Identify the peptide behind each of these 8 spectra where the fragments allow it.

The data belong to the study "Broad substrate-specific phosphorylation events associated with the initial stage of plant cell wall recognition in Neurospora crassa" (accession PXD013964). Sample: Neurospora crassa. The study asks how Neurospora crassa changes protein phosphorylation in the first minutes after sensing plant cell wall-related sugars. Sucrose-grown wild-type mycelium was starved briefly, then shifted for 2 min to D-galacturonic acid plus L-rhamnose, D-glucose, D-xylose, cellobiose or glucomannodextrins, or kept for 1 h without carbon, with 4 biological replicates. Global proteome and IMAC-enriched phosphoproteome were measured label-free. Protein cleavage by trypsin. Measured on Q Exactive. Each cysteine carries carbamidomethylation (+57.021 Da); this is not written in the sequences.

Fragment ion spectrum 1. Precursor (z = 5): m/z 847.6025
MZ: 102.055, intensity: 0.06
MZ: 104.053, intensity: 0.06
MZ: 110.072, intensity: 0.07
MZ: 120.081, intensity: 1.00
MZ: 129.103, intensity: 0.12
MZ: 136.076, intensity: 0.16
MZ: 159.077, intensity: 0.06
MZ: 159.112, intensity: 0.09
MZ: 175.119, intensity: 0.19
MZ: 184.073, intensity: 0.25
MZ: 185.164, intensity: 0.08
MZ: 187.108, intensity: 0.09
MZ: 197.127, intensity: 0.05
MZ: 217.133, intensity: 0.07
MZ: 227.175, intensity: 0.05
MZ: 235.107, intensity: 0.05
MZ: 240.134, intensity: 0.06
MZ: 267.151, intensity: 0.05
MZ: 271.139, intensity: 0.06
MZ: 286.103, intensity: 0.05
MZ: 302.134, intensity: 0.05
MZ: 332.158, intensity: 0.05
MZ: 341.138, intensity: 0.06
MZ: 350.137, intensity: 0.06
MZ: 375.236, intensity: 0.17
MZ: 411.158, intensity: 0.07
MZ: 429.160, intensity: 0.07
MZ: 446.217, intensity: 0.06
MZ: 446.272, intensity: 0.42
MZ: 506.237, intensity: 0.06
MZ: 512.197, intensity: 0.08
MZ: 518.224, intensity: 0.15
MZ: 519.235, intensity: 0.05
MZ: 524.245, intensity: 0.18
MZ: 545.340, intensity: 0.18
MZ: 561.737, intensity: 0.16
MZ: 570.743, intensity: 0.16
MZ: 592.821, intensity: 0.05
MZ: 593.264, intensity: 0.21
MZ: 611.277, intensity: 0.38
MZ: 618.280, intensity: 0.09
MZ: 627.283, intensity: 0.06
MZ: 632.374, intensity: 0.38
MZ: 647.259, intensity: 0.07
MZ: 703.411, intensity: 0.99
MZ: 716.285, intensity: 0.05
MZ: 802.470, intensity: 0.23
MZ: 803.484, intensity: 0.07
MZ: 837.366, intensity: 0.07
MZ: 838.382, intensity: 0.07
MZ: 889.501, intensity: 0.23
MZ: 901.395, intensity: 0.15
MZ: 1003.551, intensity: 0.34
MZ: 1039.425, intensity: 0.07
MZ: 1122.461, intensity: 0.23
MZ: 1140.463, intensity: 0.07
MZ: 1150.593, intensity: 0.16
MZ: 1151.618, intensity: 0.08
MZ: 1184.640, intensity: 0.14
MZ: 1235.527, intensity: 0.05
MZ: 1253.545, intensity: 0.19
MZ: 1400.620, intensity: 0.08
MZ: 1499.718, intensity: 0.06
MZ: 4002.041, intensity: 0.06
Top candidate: HGDTISPESDTLFVGNMPFSADESVVSDFFNSVASVASLR isolated at M+2
Assignment confidence: 85%
Competing matches: something unlisted, probability 15%
Chemical formula: C185H279N47O65S; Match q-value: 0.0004; Protein's organism: Neurospora crassa; Residues whose order the peaks leave open: H1-T4, P7-E8, S9-D10, G15-M17, P18-F30, S38-L39
Assigned peaks:
* 175.119 = y1+
* 375.236 = y3+
* 446.272 = y4+
* 545.340 = y5+
* 632.374 = y6+
* 703.411 = y7+
* 802.470 = y8+
* 889.501 = y9+
* 1003.551 = y10+
* 411.158 = b4+
* 524.245 = b5+
* 611.277 = b6+
* 837.366 = b8+
* 1039.425 = b10+
* 1140.463 = b11+
* 570.743 = b11++
* 1253.545 = b12+
* 627.283 = b12++
* 1400.620 = b13+
* 1499.718 = b14+
* 901.395 = b17++
* 506.237 = b5-H2O+
* 593.264 = b6-H2O+
* 1122.461 = b11-H2O+
* 561.737 = b11-H2O++
* 618.280 = b12-H2O++
* 159.077 = int(SA)
* 159.112 = int(SV-CO)
* 187.108 = int(SV)
* 235.107 = int(FS)
* 271.139 = int(VGN)
* 302.134 = int(VSD)
* 332.158 = int(PFS)
* 429.160 = int(PESD)
* 518.224 = int(PFSAD)
* 102.055 = immonium E
* 104.053 = immonium M
* 110.072 = immonium H
* 120.081 = immonium F

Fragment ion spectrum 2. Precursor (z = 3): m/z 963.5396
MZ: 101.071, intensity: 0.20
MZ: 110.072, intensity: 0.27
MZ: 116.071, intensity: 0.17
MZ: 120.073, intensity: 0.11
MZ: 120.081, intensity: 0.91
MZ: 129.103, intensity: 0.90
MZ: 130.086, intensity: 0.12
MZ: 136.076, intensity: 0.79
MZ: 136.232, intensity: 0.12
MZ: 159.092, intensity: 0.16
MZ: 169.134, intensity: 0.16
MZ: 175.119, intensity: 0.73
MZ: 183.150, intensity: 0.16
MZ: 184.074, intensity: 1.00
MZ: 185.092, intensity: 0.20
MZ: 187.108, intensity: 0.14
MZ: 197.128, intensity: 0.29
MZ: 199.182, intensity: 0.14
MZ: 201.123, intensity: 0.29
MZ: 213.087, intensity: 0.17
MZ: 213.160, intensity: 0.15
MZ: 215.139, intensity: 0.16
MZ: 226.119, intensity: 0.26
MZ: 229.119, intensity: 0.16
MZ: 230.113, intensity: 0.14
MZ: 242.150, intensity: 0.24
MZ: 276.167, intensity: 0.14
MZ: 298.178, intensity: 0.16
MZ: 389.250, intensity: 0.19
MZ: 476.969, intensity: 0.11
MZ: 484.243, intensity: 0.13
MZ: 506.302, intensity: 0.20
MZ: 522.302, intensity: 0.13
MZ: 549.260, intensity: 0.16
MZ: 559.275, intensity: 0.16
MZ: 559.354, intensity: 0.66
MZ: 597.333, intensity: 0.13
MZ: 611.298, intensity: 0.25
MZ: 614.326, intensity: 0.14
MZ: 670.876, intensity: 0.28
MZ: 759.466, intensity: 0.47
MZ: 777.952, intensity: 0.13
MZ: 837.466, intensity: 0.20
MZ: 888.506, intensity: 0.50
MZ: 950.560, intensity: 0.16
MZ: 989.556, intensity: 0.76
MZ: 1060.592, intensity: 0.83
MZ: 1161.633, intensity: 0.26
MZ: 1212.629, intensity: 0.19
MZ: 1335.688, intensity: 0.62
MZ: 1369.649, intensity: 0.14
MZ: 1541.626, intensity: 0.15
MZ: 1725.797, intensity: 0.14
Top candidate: LKDFPPSLTDLLLVSSTATESIGLLTR isolated at M+1
Assignment confidence: 90%
Competing matches: none
Chemical formula: C130H219N31O42; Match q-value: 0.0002; Protein's organism: Neurospora crassa; Residues whose order the peaks leave open: L1-L11, L13-V14, S21-I22, G23-L24
Assigned peaks:
* 175.119 = y1+
* 276.167 = y2+
* 389.250 = y3+
* 559.354 = y5+
* 759.466 = y7+
* 888.506 = y8+
* 989.556 = y9+
* 1060.592 = y10+
* 1161.633 = y11+
* 1335.688 = y13+
* 614.326 = b11++
* 670.876 = b12++
* 185.092 = int(PS)
* 187.108 = int(VS)
* 197.128 = int(LT-H2O)
* 201.123 = int(SL)
* 213.160 = int(LV)
* 215.139 = int(LT)
* 229.119 = int(DL)
* 611.298 = int(PPSLTD)
* 120.081 = immonium F

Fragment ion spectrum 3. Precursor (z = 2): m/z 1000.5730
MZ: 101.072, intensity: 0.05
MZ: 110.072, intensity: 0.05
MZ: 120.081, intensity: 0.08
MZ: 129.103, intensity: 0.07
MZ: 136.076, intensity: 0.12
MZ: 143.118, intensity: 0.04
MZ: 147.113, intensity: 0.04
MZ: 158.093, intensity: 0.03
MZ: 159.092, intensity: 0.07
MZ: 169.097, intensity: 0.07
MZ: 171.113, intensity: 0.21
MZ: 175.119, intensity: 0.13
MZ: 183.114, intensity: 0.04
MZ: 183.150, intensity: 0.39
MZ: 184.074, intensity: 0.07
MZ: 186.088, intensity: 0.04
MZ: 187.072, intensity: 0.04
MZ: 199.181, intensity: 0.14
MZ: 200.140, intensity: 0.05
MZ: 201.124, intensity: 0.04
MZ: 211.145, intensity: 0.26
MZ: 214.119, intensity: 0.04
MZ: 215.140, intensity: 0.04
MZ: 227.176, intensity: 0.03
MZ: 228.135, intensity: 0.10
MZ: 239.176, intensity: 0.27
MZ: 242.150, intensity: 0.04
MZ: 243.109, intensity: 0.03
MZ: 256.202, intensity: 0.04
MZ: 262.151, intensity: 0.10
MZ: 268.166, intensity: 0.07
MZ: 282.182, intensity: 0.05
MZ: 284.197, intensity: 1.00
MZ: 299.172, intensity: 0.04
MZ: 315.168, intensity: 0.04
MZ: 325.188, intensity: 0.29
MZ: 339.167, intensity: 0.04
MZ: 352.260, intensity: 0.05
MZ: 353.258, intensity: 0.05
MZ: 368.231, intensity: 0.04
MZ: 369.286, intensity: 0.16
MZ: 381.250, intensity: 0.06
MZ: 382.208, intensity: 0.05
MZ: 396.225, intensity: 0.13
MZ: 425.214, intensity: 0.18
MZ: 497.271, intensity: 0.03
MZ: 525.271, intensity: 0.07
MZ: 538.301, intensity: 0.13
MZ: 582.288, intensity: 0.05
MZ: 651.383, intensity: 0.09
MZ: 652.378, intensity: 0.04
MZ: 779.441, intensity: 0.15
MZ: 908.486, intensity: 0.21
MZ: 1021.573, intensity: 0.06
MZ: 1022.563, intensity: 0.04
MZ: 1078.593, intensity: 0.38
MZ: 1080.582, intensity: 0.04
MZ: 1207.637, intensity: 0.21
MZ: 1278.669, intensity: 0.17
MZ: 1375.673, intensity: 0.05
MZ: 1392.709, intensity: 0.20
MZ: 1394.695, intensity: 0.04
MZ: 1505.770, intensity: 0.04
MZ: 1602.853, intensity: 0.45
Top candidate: LGLIPLNAEGIEQLLYSR isolated at M+1
Assignment confidence: 99%
Competing matches: none
Chemical formula: C91H151N23O27; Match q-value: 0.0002; Protein's organism: Neurospora crassa; Residues whose order the peaks leave open: L1-G2, P5-L6
Assigned peaks:
* 175.119 = y1+
* 262.151 = y2+
* 425.214 = y3+
* 538.301 = y4+
* 651.383 = y5+
* 779.441 = y6+
* 908.486 = y7+
* 1021.573 = y8+
* 1078.593 = y9+
* 1207.637 = y10+
* 1278.669 = y11+
* 1392.709 = y12+
* 1602.853 = y14+
* 171.113 = b2+
* 284.197 = b3+
* 158.093 = y1-NH3+
* 1375.673 = y12-NH3+
* 143.118 = a2+
* 256.202 = a3+
* 183.150 = int(IP-CO)
* 186.088 = int(NA)
* 187.072 = int(EG)
* 199.181 = int(LI-CO)
* 200.140 = int(LN-CO)
* 211.145 = int(IP)
* 227.176 = int(LI)
* 228.135 = int(LN)
* 242.150 = int(QL)
* 299.172 = int(LNA)
* 325.188 = int(PLN)
* 381.250 = int(GLIP)
* 396.225 = int(PLNA)
* 525.271 = int(PLNAE)
* 582.288 = int(PLNAEG)
* 101.072 = immonium Q
* 136.076 = immonium Y

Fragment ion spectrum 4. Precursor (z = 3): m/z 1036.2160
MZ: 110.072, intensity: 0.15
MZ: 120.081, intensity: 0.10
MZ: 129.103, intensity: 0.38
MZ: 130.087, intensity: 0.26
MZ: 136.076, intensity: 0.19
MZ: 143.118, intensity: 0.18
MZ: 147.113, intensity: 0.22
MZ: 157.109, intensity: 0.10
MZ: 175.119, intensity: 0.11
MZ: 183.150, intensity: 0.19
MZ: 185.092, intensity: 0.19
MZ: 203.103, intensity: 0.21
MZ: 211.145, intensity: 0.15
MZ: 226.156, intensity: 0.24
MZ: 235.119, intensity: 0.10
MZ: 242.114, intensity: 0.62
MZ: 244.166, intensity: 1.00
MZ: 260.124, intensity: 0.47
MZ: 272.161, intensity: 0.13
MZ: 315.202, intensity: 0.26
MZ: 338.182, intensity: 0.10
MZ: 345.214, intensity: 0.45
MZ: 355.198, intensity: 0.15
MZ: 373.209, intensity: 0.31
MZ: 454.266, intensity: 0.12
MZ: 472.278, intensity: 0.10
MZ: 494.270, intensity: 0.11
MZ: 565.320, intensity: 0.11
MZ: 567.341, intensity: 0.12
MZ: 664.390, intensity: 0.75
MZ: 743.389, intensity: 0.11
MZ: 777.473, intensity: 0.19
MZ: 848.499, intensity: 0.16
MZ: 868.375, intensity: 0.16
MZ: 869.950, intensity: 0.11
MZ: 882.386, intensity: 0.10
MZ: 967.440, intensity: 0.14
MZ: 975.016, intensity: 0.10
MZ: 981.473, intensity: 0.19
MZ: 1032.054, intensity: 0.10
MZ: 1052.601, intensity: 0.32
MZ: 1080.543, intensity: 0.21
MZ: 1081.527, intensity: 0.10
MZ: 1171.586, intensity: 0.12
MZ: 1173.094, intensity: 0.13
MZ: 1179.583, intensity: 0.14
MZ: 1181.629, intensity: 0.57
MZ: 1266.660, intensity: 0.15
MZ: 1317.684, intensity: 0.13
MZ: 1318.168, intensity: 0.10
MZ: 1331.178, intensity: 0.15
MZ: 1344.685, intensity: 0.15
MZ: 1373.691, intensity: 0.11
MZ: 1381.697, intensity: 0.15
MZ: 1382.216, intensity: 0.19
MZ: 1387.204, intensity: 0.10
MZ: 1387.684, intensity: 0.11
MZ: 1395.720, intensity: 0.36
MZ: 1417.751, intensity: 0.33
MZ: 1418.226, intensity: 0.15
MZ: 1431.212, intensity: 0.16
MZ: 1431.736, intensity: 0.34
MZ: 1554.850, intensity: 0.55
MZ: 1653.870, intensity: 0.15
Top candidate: RPLTPYFLYMQTARPIIANDLGEEAPK isolated at M+2
Assignment confidence: 90%
Competing matches: none
Chemical formula: C142H222N36O40S; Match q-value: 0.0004; Protein's organism: Neurospora crassa; Residues whose order the peaks leave open: R1-R14, P15-I16, I17-D20, L21-G22
Assigned peaks:
* 147.113 = y1+
* 244.166 = y2+
* 315.202 = y3+
* 743.389 = y7+
* 869.950 = b14++
* 975.016 = b16++
* 1181.629 = b20++
* 1266.660 = b22++
* 1331.178 = b23++
* 1395.720 = b24++
* 1431.212 = b25++
* 129.103 = y1-H2O+
* 130.087 = y1-NH3+
* 226.156 = y2-H2O+
* 1417.751 = y25-NH3++
* 175.119 = b3-H2O++
* 1173.094 = b20-NH3++
* 1387.204 = b24-NH3++
* 120.081 = immonium F
* 136.076 = immonium Y
Probable second peptide in the scan: TTGIVLDSGDGVTHVVPIYEGFALPHAIAR, charge 3, m/z 1035.88; its peaks: b2+ 203.103, b3+ 260.124, b4+ 373.209, y7+ 777.473, y8+ 848.499, y10+ 1052.601

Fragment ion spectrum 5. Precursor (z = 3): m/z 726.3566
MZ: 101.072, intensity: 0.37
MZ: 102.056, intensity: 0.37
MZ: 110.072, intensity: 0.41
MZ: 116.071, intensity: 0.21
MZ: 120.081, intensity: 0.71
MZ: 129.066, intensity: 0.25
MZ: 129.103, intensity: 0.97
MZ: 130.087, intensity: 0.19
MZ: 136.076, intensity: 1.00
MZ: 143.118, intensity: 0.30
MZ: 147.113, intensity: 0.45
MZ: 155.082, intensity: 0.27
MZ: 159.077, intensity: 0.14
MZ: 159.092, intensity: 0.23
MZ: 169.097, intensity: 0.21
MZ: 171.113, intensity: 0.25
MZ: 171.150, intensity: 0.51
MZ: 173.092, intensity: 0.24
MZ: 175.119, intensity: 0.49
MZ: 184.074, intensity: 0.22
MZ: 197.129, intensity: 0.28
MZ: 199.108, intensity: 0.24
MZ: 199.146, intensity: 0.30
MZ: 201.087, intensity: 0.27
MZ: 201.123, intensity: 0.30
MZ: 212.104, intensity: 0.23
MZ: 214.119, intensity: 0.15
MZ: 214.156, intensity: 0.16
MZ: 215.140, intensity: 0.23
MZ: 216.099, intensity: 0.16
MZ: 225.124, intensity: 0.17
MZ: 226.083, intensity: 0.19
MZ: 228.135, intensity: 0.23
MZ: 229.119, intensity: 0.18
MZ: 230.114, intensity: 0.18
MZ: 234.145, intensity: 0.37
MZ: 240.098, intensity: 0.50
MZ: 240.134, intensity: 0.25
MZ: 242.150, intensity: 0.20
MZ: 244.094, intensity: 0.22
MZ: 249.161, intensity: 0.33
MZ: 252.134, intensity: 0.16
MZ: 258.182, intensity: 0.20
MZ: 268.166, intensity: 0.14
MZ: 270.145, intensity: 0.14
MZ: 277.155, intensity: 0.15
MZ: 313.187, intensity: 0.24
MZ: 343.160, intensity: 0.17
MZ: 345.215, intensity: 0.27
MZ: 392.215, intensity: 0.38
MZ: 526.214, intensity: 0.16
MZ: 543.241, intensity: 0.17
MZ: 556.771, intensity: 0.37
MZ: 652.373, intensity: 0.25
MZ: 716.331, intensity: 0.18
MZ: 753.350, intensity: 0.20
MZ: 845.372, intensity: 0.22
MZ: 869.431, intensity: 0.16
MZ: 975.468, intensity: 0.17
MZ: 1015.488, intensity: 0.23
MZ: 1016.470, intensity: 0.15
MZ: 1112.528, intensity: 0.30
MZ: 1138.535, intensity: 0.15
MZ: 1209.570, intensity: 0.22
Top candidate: LGE(+14.02)DNINVVEGNEQFISASK
Assignment confidence: 30%
Competing matches: LGED(+14.02)NINVVEGNEQFISASK, probability 10%; something unlisted, probability 60%
Assigned peaks for the first candidate:
* 147.113 = y1+
* 234.145 = y2+
* 392.215 = y4+
* 652.373 = y6+
* 1209.570 = y11+
* 171.113 = b2+
* 543.241 = b5+
* 869.431 = b8+
* 129.103 = y1-H2O+
* 130.087 = y1-NH3+
* 526.214 = b5-NH3+
* 143.118 = a2+
* 313.187 = int(NVV)
* 343.160 = int(DNI)
* 101.072 = immonium Q
* 102.056 = immonium E
* 120.081 = immonium F

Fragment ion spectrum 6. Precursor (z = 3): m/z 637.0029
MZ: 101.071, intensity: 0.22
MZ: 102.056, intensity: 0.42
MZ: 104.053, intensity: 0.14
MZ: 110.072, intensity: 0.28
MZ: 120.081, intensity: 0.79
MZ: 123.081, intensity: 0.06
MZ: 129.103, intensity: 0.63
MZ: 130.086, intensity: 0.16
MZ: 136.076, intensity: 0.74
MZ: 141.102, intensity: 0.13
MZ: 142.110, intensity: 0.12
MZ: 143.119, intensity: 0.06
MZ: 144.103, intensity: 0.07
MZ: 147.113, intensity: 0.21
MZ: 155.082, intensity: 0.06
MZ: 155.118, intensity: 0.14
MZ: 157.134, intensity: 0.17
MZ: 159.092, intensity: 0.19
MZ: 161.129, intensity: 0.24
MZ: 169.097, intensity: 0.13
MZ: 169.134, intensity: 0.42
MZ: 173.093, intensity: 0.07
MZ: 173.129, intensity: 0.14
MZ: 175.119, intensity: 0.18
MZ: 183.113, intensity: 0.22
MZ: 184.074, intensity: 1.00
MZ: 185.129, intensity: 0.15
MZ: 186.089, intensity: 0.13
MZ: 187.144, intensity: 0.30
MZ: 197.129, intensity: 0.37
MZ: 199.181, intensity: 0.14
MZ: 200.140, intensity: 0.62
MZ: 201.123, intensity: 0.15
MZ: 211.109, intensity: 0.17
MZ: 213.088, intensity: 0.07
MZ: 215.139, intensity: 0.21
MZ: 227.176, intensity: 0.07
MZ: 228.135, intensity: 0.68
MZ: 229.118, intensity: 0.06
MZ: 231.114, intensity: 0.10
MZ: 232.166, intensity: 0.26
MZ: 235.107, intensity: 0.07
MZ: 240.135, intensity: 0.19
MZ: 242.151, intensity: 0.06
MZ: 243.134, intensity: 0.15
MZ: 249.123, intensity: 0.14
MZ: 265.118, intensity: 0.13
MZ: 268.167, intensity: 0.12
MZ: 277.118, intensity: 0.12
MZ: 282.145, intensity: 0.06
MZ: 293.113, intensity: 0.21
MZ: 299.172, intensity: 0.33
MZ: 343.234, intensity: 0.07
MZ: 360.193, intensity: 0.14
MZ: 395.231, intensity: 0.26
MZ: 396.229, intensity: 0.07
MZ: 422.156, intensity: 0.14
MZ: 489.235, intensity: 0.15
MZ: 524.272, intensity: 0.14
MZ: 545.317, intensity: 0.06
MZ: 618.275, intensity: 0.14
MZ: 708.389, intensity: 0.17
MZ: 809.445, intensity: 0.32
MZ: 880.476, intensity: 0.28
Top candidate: unknown

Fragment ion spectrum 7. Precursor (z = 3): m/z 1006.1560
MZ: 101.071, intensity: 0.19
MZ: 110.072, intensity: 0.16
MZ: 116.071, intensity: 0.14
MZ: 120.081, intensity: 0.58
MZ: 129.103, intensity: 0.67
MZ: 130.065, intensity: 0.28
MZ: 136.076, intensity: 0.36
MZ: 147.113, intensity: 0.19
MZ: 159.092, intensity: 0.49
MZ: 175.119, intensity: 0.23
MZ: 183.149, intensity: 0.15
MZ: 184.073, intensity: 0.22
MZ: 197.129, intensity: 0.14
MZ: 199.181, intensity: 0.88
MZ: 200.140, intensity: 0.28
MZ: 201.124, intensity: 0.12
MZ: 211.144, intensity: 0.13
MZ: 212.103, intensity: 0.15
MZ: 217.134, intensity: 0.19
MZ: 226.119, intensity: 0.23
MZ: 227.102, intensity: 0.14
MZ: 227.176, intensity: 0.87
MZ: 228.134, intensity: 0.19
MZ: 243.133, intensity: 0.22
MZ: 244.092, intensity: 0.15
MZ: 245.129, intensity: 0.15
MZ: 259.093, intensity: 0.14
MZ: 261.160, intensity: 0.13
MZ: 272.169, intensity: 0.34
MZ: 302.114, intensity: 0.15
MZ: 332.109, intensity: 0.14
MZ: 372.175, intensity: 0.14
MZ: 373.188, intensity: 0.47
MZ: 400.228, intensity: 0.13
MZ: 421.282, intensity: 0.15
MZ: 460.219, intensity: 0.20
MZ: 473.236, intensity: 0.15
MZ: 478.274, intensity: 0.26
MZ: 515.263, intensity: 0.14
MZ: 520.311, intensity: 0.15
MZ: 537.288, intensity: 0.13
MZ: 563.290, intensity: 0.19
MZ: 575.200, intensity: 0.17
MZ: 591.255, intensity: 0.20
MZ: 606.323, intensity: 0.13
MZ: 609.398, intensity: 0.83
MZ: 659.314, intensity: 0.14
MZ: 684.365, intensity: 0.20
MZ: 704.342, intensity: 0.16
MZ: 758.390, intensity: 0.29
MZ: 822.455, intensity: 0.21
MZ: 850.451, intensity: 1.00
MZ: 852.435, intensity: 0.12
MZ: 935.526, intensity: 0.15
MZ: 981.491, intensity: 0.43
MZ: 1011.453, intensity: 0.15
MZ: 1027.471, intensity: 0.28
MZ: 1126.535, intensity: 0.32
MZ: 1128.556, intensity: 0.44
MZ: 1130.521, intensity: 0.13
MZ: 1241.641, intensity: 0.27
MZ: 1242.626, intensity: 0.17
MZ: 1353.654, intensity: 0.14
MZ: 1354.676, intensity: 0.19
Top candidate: GTAKDWVESDTDDQLLLFMPFQSMLK isolated at M+1
Assignment confidence: 85%
Competing matches: something unlisted, probability 15%
Chemical formula: C135H207N31O43S2; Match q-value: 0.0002; Protein's organism: Neurospora crassa; Residues whose order the peaks leave open: G1-D5, E8-L16, P20-F21, S23-L25
Assigned peaks:
* 147.113 = y1+
* 478.274 = y4+
* 606.323 = y5+
* 850.451 = y7+
* 981.491 = y8+
* 1128.556 = y9+
* 1241.641 = y10+
* 473.236 = b5+
* 659.314 = b6+
* 758.390 = b7+
* 129.103 = y1-H2O+
* 212.103 = b3-H2O+
* 332.109 = int(ESD)
* 373.188 = int(PFQ)
* 460.219 = int(PFQS)
* 704.342 = int(PFQSML)
* 101.071 = immonium Q
* 120.081 = immonium F
* 159.092 = immonium W

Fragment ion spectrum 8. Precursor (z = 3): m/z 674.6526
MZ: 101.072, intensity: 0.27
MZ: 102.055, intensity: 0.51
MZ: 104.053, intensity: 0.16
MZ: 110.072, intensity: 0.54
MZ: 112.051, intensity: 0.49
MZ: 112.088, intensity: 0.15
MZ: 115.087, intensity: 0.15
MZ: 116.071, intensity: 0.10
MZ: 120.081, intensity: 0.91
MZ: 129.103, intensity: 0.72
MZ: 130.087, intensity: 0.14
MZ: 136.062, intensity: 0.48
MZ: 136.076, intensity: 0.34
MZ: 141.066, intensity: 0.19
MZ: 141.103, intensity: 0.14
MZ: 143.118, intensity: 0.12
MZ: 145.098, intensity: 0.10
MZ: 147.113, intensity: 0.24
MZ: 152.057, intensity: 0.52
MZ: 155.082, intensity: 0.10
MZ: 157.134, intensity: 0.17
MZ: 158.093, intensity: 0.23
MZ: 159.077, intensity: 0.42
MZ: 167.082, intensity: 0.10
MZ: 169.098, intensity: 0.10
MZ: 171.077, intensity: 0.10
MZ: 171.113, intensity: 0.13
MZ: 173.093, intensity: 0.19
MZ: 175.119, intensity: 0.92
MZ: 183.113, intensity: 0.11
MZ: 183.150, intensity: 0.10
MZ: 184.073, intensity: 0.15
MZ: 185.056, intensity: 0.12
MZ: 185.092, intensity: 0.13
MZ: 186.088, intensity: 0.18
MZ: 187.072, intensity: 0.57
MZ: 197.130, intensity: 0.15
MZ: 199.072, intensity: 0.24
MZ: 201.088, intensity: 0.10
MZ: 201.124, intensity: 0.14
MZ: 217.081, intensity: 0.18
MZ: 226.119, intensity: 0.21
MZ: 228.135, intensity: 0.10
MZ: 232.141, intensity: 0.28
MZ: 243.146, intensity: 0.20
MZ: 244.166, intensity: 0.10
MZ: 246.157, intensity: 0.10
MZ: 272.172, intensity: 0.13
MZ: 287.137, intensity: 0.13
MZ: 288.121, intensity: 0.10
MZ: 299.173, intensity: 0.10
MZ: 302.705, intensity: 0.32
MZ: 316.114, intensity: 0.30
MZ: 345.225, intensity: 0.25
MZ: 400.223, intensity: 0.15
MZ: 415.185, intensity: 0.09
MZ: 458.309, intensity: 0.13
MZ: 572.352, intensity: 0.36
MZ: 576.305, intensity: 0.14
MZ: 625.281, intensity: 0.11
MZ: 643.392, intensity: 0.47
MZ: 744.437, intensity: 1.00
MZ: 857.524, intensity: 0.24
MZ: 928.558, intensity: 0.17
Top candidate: NKS(+79.97)YDTSSEAITANIIGR isolated at M+2
Assignment confidence: 30%
Competing matches: NKSYDTSS(+79.97)EAITANIIGR isolated at M+2, probability 20%; NKSYDT(+79.97)SSEAITANIIGR isolated at M+2, probability 20%; NKSYDTS(+79.97)SEAITANIIGR isolated at M+2, probability 15%; something unlisted, probability 15%
Protein's organism: Neurospora crassa
Assigned peaks for the first candidate:
* 175.119 = y1+
* 232.141 = y2+
* 345.225 = y3+
* 458.309 = y4+
* 572.352 = y5+
* 643.392 = y6+
* 744.437 = y7+
* 857.524 = y8+
* 928.558 = y9+
* 243.146 = b2+
* 158.093 = y1-NH3+
* 226.119 = b2-NH3+
* 287.137 = int(TAN)
* 288.121 = int(SEA)
* 299.173 = int(ANI)
* 102.055 = immonium E
* 112.088 = immonium R-NH3
* 136.076 = immonium Y